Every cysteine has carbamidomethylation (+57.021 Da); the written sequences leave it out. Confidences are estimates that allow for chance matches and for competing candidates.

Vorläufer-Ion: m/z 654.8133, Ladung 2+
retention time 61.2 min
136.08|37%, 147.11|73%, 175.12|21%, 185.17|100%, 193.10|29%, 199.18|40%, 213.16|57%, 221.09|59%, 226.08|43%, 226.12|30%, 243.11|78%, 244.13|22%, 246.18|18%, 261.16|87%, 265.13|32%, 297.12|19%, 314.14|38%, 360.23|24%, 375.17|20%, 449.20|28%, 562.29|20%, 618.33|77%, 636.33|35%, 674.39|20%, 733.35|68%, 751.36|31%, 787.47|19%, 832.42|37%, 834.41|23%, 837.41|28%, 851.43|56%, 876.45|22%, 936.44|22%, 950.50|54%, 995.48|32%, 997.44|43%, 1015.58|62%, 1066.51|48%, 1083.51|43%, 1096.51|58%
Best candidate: NQAYVN(deam)GEWVK [confident, 98%]
Formula: C59H85N15O19
Theoretical neutral mass: 1307.6146 Da
Precursor error: -2.0 ppm
Share of listed intensity explained: 31%
Backbone bonds with an ion: 6 of 10
Taxon: Bombyx mori
Order not shown by the fragments: N1-Q2, N6-W9
Identified fragments:
  136.08 immonium Y
  147.11 y1
  226.08 b2-17
  243.11 b2
  246.18 y2
  297.12 b3-17
  314.14 b3
  449.20 internal-AYVN(deam)
  733.35 y6
  832.42 y7
  995.48 y8
  1066.51 y9

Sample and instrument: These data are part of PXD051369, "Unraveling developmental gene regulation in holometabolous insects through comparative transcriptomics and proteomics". Biological source: Bombyx mori. Protease: trypsin. Fragmentation by HCD; spectra measured on Orbitrap Exploris 480.